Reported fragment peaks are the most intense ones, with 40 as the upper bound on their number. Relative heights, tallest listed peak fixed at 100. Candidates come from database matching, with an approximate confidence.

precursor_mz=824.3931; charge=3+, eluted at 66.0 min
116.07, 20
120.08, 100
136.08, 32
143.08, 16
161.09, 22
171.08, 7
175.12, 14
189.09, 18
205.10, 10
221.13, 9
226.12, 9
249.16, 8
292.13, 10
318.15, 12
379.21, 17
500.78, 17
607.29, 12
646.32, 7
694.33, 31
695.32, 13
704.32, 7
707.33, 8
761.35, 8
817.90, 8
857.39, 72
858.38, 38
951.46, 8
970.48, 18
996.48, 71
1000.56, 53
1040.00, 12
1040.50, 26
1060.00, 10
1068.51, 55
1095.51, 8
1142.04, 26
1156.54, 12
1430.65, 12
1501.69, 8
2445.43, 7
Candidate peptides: {"STFGSPFNLLTQDAIYSNNFGR + a sodium ion in place of a proton (+21.982 Da) (site open)": "90%"}
Protein match: Cupin type-1 domain-containing protein (HID58_002836, A0ABQ8ENE9); Position in protein: 270-291; Species: Brassica napus
Fragment assignments: y1 175.12, y3 379.21, y5 607.29, y6 694.33, y7 857.39, y8 970.48, y12++ 704.32, y17++ 996.48, y18++ 1040.00, y19++ 1068.51, y20++ 1142.04, b2 189.09, b9 951.46, b13 1430.65, b14 1501.69, y19-NH3++ 1060.00, b2-H2O 171.08, b3-H2O 318.15, a2 161.09, int(FG) 205.10, int(FGS) 292.13, immonium F 120.08, immonium Y 136.08, y18++ 13C 1040.50

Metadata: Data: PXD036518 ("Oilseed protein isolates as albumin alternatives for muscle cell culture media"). Recorded for this sample: organism: Brassica napus; material: rapeseed protein isolate; extract: alkaline extraction, acid precipitation, soluble at pH 7.2, ultrafiltration 3 kDa. Proteins were proteolysed with trypsin. Spectra from Orbitrap Exploris 480, fragmentation method HCD.